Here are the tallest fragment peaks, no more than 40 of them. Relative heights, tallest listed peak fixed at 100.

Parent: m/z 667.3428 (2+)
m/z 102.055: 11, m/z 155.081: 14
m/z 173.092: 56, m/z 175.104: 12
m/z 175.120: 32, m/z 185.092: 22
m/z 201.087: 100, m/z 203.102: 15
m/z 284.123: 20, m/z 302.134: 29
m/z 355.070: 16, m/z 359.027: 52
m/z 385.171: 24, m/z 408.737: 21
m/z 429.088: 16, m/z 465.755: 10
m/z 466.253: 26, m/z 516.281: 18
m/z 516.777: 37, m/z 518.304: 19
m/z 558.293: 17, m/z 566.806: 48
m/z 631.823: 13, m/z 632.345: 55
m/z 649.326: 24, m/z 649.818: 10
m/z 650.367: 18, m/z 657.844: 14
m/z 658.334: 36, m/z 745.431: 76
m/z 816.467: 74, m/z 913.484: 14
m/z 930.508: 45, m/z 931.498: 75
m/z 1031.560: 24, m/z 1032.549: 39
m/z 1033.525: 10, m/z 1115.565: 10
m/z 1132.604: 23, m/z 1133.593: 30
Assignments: immonium E at 102.055, a2 at 173.092, y1 at 175.120, internal TT-H2O at 185.092, b2 at 201.087, internal TT at 203.102, b3-H2O at 284.123, b3 at 302.134, b4-H2O at 385.171, y7++ at 408.737, y8++ at 465.755, y8++ 13C at 466.253, y9++ at 516.281, y4 at 518.304, y10-NH3++ at 558.293, y10++ at 566.806, y5 at 632.345, parent-H2O++ at 657.844, parent-NH3++ at 658.334, y6 at 745.431, y7 at 816.467, y8-NH3 at 913.484, y8 at 930.508, y9 at 1031.560, y10 at 1132.604
Ranked matches:
1. AETTNALNNTKR isolated at M+1: 0.85
2. AETTN[+0.9840]ALNNTKR: 0.05
Either deamidation, or the instrument picked a heavier isotope.
Elemental formula: C53H93N19O21 | Theoretical neutral mass: 1331.6793 Da | Precursor neutral mass: 1332.671 Da (M+1 peak)

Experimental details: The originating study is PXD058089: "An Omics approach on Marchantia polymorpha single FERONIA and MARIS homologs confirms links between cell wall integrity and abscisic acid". The sample originates from Marchantia polymorpha. Sample details: run type: fraction series; material: thallus with rhizoids; pooled conditions: Tak-1, Tak-2, Mpfer-1, Mpmri-1; extract: strong cation exchange fractionation; fraction: SCX fraction 6. Digestion was done with trypsin. Precursors were fragmented using HCD; instrument: Q Exactive Plus.